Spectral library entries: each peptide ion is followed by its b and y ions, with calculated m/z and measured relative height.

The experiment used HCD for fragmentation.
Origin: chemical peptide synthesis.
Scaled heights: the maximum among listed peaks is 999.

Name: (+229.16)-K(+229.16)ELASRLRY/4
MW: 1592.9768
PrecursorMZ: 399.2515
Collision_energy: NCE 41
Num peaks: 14
182.081 50 y1
294.218 200 b1 2+
304.187 20 y4 2+
338.182 100 y2
358.739 999 b2 2+
381.913 60 b6 3+
415.281 260 b3 2+
439.764 80 y7 2+
450.800 90 b4 2+
451.266 170 y3
494.316 60 b5 2+
504.285 40 y8 2+
716.471 30 b2
765.437 20 y6

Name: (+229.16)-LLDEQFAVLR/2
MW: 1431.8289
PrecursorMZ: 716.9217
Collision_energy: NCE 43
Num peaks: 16
175.119 999 y1
288.203 140 y2
343.254 759 b1
387.271 70 y3
456.338 310 b2
458.309 90 y4
571.365 809 b3
605.377 90 y5
700.408 480 b4
733.436 160 y6
828.466 719 b5
862.478 410 y7
975.535 190 b6
977.505 90 y8
1046.572 120 b7
1090.589 90 y9

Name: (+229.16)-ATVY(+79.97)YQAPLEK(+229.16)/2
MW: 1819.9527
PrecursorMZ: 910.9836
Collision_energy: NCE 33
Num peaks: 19
301.207 320 b1
376.276 559 y1
402.255 300 b2
501.323 260 b3
505.318 230 y2
618.402 40 y3
715.455 999 y4
744.353 160 b4
786.492 310 y5
907.416 160 b5
914.551 130 y6
1035.475 270 b6
1077.614 140 y7
1106.512 410 b7
1316.649 50 b9
1320.644 130 y8
1419.712 50 y9
1445.692 70 b10
1520.760 100 y10

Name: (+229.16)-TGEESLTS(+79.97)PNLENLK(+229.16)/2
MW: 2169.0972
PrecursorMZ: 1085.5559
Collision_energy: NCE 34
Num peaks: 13
331.218 170 b1
376.276 999 y1
388.239 90 b2
489.360 280 y2
517.282 270 b3
603.403 400 y3
646.325 350 b4
732.445 160 y4
733.357 260 b5
845.529 130 y5
846.441 350 b6
947.488 180 b7
1056.625 789 y7

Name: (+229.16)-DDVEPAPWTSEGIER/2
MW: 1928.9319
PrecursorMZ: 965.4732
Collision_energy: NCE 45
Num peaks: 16
175.119 290 y1
304.162 30 y2
345.197 250 b1
417.246 20 y3
460.224 999 b2
474.267 160 y4
559.292 160 b3
603.310 20 y5
688.335 250 b4
690.342 30 y6
785.388 90 b5
791.389 20 y7
856.425 100 b6
1074.521 30 y9
1242.611 50 y11
1470.722 10 y13

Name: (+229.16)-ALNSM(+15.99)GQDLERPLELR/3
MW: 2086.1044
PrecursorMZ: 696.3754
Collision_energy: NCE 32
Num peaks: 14
175.119 333 y1
288.203 999 y2
301.207 133 b1
392.245 200 y6 2+
414.291 133 b2
513.309 533 y8 2+
528.334 133 b3
615.366 133 b4
627.382 200 y5
663.362 67 y11 2+
730.872 67 b11 2+
900.462 533 b14 2+
957.004 133 b15 2+
1062.509 133 b8

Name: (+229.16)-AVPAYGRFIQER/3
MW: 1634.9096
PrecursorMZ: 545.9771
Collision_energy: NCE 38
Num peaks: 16
175.119 150 y1
301.207 70 b1
304.162 10 y2
400.276 190 b2
432.220 30 y3
453.251 10 y7 2+
472.779 50 b7 2+
545.304 40 y4
546.314 999 b8 2+
568.366 120 b4
602.856 30 b9 2+
618.828 70 y10 2+
666.885 40 b10 2+
668.362 20 y11 2+
692.373 50 y5
731.406 50 b11 2+

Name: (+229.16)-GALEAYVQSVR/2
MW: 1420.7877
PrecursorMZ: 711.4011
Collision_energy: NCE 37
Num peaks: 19
175.119 719 y1
274.187 100 y2
287.192 260 b1
358.229 400 b2
361.219 110 y3
471.313 260 b3
489.278 90 y4
588.346 80 y5
600.355 619 b4
671.393 999 b5
751.410 110 y6
822.447 340 y7
834.456 849 b6
933.524 320 b7
951.489 180 y8
1061.583 110 b8
1064.573 150 y9
1135.611 90 y10
1148.615 60 b9

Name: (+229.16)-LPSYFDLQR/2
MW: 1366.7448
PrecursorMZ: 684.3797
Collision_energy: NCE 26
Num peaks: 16
175.119 130 y1
303.178 10 y2
343.254 769 b1
416.262 490 y3
513.256 40 y8 2+
527.339 20 b3
531.289 20 y4
678.357 10 y5
690.402 50 b4
837.471 30 b5
841.420 10 y6
928.452 30 y7
952.498 470 b6
1025.505 999 y8
1065.582 70 b7
1193.640 100 b8

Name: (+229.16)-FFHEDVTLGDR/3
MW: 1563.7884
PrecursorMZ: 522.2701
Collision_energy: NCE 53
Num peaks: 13
175.119 330 y1
290.146 20 y2
331.187 50 b3 2+
347.167 60 y3
377.239 999 b1
395.708 30 b4 2+
453.221 50 b5 2+
460.251 60 y4
524.307 629 b2
561.299 60 y5
660.367 50 y6
661.366 60 b3
775.394 20 y7

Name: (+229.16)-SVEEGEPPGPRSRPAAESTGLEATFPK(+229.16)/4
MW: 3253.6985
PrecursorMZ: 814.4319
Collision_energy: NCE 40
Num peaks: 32
237.168 80 y2 2+
310.702 10 y3 2+
317.202 170 b1
376.276 280 y1
416.271 80 b2
473.328 999 y2
545.313 160 b3
546.319 20 y8 2+
620.397 170 y3
659.339 50 b17 3+
674.356 150 b4
715.394 40 y18 3+
721.445 120 y4
726.370 30 b12 2+
731.377 250 b5
741.040 50 b20 3+
778.734 50 b21 3+
792.482 140 y5
799.103 440 y21 3+
804.421 20 b13 2+
821.749 110 b22 3+
824.443 20 y14 2+
845.428 70 b23 3+
860.420 679 b6
861.124 40 y23 3+
879.110 40 b24 3+
888.466 30 b15 2+
904.138 30 y24 3+
921.524 50 y6
928.133 20 b25 3+
957.473 20 b7
1232.119 50 b22 2+

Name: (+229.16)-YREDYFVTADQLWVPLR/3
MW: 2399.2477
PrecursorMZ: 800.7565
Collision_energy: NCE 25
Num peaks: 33
175.119 130 y1
275.171 20 b2 2+
385.256 599 y3
392.247 40 y6 2+
393.234 20 b1
397.206 969 b4 2+
456.277 20 y7 2+
478.737 100 b5 2+
484.324 320 y4
552.272 210 b6 2+
599.833 20 y10 2+
601.806 500 b7 2+
652.330 330 b8 2+
670.404 639 y5
687.848 220 b9 2+
745.362 999 b10 2+
783.488 240 y6
809.391 559 b11 2+
865.933 809 b12 2+
911.546 490 y7
958.973 360 b13 2+
1008.507 579 b14 2+
1026.573 270 y8
1097.610 230 y9
1103.536 60 b6
1113.575 100 b16 2+
1198.658 320 y10
1202.604 90 b7
1297.726 50 y11
1303.652 30 b8
1444.795 50 y12
1489.716 40 b10
1607.858 190 y13